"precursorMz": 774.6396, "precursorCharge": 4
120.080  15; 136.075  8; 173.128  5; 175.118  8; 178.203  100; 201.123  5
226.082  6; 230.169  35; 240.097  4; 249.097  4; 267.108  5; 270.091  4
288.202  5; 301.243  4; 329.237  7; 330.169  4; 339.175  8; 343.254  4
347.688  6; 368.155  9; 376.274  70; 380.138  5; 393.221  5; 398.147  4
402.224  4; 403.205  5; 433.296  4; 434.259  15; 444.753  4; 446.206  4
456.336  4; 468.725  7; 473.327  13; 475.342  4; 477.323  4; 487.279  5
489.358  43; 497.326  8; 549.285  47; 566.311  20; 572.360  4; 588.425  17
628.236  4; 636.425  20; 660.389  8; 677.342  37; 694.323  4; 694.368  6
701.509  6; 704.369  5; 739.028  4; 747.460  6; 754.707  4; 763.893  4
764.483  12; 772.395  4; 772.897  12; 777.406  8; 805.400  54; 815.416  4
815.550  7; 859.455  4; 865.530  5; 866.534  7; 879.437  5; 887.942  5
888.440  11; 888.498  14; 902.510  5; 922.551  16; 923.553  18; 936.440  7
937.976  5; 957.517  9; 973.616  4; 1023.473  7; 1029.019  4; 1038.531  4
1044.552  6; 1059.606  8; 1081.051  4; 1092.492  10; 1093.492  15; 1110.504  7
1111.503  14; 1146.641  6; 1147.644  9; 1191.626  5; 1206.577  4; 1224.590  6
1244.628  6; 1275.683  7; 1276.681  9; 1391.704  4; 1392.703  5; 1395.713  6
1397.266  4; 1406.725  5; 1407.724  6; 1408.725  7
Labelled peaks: [(376.274, "y1"), (489.358, "y2"), (636.425, "y3"), (764.483, "y4"), (865.530, "y5"), (922.551, "y6"), (1059.606, "y7"), (1146.641, "y8"), (1275.683, "y9"), (1406.725, "y10"), (772.395, "y11++"), (434.259, "b2"), (549.285, "b3"), (677.342, "b4"), (805.400, "b5"), (936.440, "b6"), (1023.473, "b7"), (1110.504, "b8"), (747.460, "y4-NH3"), (1092.492, "b8-H2O"), (777.406, "a5"), (173.128, "int SL-CO"), (201.123, "int SL"), (249.097, "int EH-H2O"), (267.108, "int EH"), (368.155, "int TEH"), (380.138, "int EHM-H2O"), (398.147, "int EHM"), (120.080, "immonium F"), (230.169, "intact tag"), (923.553, "y6 iso1"), (1276.681, "y9 iso1"), (1407.724, "y10 iso1"), (1408.725, "y10 iso2")]
Proposed peptide: (+229.16)-GFDQQMSSLVTEHMESHGTQFLK(+229.16), firm, 99%
PTMs: a TMT 6/10/11-plex tag on the N-terminus and a TMT 6/10/11-plex tag on K23
Chemical formula: C129[13C]8H213N33[15N]2O42S2
Calculated mass: 3094.5258 Da
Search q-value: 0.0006
Protein: Thioredoxin reductase 2, mitochondrial (Txnrd2, Q9JLT4)
Protein's organism: Mus musculus
Stretches of unproven order: G1-F2, L9-E12

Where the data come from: This sample is of Mus musculus origin. The sample: run type: fraction series; material: liver; genotype: Hlcs floxed; time: 24 h fasted; tmt mix: eGFP-injected control and iCre-injected Hlcs liver knockout; fraction: 7. Protease for the digest: trypsin. The instrument was Orbitrap Fusion Lumos, and the fragmentation method was HCD.